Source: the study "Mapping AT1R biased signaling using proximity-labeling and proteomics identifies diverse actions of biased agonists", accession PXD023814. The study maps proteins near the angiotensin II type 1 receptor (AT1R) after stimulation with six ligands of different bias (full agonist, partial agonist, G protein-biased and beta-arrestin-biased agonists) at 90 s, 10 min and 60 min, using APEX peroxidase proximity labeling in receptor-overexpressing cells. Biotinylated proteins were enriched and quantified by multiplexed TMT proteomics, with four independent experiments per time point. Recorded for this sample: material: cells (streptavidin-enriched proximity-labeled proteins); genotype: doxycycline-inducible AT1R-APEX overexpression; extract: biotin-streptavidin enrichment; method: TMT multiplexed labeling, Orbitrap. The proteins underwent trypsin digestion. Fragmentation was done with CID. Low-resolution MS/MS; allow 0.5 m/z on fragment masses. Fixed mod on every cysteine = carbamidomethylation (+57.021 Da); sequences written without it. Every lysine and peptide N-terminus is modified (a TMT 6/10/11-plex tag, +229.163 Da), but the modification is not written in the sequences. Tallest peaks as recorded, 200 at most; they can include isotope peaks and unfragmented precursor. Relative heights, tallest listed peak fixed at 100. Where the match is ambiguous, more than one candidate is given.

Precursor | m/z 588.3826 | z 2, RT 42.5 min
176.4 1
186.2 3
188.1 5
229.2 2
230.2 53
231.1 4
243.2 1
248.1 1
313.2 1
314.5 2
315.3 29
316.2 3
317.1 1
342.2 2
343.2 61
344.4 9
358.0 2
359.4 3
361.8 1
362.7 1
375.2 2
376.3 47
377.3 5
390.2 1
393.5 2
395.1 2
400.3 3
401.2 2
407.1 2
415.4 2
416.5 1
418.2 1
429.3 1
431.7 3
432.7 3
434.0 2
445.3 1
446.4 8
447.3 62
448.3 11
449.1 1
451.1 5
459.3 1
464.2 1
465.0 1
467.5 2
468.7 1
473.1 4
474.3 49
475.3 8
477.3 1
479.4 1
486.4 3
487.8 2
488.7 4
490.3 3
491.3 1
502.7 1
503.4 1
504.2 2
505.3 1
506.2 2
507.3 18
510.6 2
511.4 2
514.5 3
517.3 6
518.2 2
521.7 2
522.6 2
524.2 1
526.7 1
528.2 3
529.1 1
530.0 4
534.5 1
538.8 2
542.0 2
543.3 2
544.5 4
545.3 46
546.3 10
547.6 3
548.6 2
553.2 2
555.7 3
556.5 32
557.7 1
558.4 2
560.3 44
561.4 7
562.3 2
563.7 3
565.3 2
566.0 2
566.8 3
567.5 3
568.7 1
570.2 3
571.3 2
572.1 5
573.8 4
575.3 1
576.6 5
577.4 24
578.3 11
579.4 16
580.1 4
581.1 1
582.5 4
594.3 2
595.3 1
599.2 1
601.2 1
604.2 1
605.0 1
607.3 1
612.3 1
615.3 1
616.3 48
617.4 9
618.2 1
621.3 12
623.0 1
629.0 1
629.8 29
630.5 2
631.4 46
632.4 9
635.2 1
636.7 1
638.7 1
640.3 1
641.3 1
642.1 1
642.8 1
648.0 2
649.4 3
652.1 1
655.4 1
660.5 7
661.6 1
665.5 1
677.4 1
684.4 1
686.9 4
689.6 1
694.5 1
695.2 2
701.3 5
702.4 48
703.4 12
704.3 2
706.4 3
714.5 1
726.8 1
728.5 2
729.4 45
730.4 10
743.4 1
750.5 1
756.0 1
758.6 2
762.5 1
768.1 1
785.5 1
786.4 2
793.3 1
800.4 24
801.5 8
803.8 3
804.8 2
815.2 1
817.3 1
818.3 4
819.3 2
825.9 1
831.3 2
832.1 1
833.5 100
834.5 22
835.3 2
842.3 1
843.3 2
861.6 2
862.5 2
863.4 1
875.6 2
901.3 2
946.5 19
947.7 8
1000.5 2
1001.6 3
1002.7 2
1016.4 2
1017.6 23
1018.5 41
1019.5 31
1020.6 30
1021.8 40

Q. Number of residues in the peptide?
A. Residues: 7.

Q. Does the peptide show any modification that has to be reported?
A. No, none to report.

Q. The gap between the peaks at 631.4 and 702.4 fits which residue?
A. The distance between the peaks is 71.0, which fits the residue mass of alanine (A), 71.0.

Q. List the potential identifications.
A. IMAAIAK (99%)

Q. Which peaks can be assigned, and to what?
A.
m/z 376.3: y1
m/z 447.3: y2
m/z 560.3: y3
m/z 631.4: y4
m/z 702.4: y5
m/z 833.5: y6
m/z 343.2: b1
m/z 474.3: b2
m/z 545.3: b3
m/z 616.3: b4
m/z 729.4: b5
m/z 800.4: b6
m/z 543.3: y3-NH3
m/z 315.3: a1
m/z 517.3: a3
m/z 579.4: prec-H2O 2+
m/z 377.3: y1 isotope
m/z 448.3: y2 isotope
m/z 475.3: b2 isotope
m/z 546.3: b3 isotope
m/z 561.4: y3 isotope
m/z 617.4: b4 isotope
m/z 632.4: y4 isotope
m/z 703.4: y5 isotope
m/z 730.4: b5 isotope
m/z 801.5: b6 isotope
m/z 834.5: y6 isotope